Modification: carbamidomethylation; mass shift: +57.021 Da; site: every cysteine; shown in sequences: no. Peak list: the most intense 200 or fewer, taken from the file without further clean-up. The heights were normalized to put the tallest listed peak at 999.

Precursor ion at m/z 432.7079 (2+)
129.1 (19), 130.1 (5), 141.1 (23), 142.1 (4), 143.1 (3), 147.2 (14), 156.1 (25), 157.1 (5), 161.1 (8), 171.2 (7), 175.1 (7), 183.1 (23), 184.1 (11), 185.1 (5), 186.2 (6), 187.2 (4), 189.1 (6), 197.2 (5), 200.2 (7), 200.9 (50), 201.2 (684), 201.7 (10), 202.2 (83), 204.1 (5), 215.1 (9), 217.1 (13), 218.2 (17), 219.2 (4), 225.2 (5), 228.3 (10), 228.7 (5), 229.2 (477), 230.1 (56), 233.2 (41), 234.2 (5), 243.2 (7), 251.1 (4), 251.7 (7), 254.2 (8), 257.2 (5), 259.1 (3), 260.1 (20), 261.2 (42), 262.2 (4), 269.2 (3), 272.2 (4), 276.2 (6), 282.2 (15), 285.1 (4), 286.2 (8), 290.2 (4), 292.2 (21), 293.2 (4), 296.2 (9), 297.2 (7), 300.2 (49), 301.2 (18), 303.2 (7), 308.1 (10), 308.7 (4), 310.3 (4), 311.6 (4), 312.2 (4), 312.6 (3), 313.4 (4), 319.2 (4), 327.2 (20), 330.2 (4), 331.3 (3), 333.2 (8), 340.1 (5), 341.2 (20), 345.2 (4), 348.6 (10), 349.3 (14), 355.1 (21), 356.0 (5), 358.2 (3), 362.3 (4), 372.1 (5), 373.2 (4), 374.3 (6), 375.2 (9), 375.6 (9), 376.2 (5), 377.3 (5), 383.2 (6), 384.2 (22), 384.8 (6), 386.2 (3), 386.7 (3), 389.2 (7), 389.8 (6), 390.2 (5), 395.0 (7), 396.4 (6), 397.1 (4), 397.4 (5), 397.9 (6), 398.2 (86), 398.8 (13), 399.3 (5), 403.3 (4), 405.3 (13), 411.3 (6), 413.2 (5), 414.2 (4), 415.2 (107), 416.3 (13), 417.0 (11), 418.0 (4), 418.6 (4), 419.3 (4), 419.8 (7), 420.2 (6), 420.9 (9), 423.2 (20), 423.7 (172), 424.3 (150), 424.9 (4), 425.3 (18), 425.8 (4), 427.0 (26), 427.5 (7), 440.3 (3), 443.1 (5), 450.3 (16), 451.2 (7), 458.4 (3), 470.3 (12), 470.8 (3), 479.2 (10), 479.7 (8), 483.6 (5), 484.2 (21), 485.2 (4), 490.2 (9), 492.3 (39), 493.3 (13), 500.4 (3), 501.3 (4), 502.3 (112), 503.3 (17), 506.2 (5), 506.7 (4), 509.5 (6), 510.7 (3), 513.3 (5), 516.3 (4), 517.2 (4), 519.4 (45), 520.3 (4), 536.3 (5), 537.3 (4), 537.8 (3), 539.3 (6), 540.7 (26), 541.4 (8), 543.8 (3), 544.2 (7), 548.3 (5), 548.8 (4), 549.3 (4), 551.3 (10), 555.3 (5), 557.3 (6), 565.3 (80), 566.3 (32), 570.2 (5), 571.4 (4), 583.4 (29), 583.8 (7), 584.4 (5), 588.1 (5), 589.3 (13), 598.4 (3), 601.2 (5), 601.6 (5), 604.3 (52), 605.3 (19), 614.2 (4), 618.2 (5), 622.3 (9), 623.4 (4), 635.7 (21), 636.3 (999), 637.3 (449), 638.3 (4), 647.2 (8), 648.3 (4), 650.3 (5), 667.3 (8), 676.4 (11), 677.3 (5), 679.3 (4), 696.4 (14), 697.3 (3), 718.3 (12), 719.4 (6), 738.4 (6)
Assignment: DIADTMAK
Confidence in the match: very high, 99%
Calculated monoisotopic mass: 863.4059 Da; Error: -5.3 ppm; Bonds covered: 3 of 7; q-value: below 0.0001; Protein: Prohibitin (AB1Y20_019084, A0AB34JQD1); Taxon: Prymnesium parvum; Order not fixed by the main ion series: D1-I2, T5-K8
Explained peaks:
a2	201.2
b2	229.2
b3	300.2
b4	415.2
b4 isotope	416.3
parent-H2O++	423.7
y5	565.3
y5 isotope	566.3
y6	636.3
y6 isotope	637.3

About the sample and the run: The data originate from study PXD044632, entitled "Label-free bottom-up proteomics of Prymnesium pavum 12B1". This one is from Prymnesium parvum. Lyophilized cells lysed in urea/SDS buffer, sonicated, reduced (DTT), alkylated (IAA), trypsin digested; nanoLC C18 (150 mm) 183-min gradient, Orbitrap Fusion positive mode, data-dependent HCD with ion-trap MS2. Sample details: strain: 12B1; material: lyophilized cell pellet; extract: tryptic peptides (urea/SDS lysate). The peptides come from proteins digested with trypsin. Run on Orbitrap Fusion, fragmented with CID. Expect fragment mass errors of up to 0.5 m/z.